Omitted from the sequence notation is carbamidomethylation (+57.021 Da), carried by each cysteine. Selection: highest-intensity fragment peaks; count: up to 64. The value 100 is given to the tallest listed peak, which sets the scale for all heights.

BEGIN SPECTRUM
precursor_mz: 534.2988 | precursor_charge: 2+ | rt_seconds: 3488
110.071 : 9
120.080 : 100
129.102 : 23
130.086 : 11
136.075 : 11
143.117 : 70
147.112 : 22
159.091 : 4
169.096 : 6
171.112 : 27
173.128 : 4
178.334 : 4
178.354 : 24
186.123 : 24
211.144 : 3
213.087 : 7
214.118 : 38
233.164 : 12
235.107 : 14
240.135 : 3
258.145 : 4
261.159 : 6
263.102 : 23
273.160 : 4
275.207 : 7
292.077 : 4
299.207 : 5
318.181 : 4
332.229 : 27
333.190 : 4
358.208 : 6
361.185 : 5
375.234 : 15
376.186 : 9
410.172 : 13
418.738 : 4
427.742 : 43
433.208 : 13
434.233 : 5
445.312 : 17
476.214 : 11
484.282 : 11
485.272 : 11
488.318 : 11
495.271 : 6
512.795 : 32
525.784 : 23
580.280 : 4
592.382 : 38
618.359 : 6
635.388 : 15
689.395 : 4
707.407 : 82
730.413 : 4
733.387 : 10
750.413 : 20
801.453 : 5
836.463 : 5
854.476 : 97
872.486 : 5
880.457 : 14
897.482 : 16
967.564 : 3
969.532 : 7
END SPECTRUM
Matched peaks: y(1) +K at 147.112; y(2) +K at 275.207; y(3) +G at 332.229; y(4) +L at 445.312; y(5) +F at 592.382; y(6) +D at 707.407; y(7) +F at 854.476; y(7)²⁺ at 427.742; y(8) +L at 967.564; y(8)²⁺ at 484.282; b(2) +(carb)-GL at 214.118; b(3) +F at 361.185; b(4) +D at 476.214; y(1)-H2O at 129.102; y(1)-NH3 at 130.086; y(6)-H2O at 689.395; y(7)-H2O at 836.463; y(7)-H2O²⁺ at 418.738; a(2) at 186.123; a(3) at 333.190; p-NH3²⁺ at 525.784; internal LG-CO at 143.117; internal LG at 171.112; internal LF-CO at 233.164; internal FD-CO at 235.107; internal LF at 261.159; internal FD at 263.102; internal LGK at 299.207; internal FLG at 318.181; internal LFD at 376.186; internal FDF at 410.172; internal DFLG at 433.208; immonium F at 120.080
Rank 1: (carb)-GLFDFLGKK [fairly confident]
Modifications: carbamylation on the N-terminus
Calculated monoisotopic mass: 1066.5811 Da
Explained intensity: 74%
Precursor neutral mass: 1066.583 Da

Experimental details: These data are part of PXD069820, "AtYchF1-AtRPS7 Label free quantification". Source species: Arabidopsis thaliana. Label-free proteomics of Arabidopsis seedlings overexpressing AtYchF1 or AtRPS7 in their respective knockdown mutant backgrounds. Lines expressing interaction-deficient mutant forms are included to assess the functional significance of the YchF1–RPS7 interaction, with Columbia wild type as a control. Digestion: trypsin. The instrument was Orbitrap Fusion Lumos, and the fragmentation method was HCD.